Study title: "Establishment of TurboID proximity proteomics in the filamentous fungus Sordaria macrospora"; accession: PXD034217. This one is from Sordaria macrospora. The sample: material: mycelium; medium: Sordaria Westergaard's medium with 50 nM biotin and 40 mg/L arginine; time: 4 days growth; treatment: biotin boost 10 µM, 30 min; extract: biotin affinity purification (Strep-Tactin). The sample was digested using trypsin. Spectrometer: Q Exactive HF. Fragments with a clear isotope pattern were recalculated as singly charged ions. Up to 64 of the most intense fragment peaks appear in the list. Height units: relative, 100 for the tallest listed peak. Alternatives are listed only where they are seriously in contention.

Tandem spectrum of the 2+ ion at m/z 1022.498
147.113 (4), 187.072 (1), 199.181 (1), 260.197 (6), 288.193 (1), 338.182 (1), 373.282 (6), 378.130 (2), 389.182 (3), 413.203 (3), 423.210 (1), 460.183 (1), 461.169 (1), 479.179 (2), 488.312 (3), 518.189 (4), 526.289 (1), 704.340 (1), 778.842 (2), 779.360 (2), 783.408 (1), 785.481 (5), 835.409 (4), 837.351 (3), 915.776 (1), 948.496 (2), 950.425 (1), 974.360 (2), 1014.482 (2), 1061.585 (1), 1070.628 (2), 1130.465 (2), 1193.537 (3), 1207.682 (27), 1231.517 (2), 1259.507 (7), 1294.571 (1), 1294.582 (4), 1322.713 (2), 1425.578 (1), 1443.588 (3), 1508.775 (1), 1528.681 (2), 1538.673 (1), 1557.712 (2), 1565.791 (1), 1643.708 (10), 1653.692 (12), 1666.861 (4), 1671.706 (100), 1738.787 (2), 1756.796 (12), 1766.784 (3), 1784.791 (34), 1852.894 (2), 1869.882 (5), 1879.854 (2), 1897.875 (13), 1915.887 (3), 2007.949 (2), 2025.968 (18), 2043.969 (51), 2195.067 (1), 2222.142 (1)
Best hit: [Formyl]-YGETGWDHREPSLDIIK
Estimated confidence: 90%
Monoisotopic mass: 2042.9698 Da
Intensity explained: 84%
Bonds covered: 13 of 16
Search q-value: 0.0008
Protein match: Biotin carboxylase (SMACR_09567, A0A8S8ZG96)
Location: 1051-1067
Protein's organism: Sordaria macrospora
Marked peaks: 147.113 is y1, 260.197 is y2, 373.282 is y3, 488.312 is y4, 785.481 is y7, 1070.628 is y9, 1207.682 is y10, 1322.713 is y11, 1508.775 is y12, 783.408 is y13^2, 1666.861 is y14, 378.130 is b3, 479.179 is b4, 974.360 is b8, 1130.465 is b9, 1259.507 is b10, 1443.588 is b12, 778.842 is b13^2, 1671.706 is b14, 1784.791 is b15, 1897.875 is b16, 461.169 is b4-18, 518.189 is b5-18, 1425.578 is b12-18, 1538.673 is b13-18, 1653.692 is b14-18, 1766.784 is b15-18, 1879.854 is b16-18, 1231.517 is a10, 1643.708 is a14, 1756.796 is a15, 1869.882 is a16, 2043.969 is precursor, 187.072 is GE internal, 413.203 is PSLD internal, 423.210 is HRE internal, 460.183 is TGWD internal, 526.289 is PSLDI internal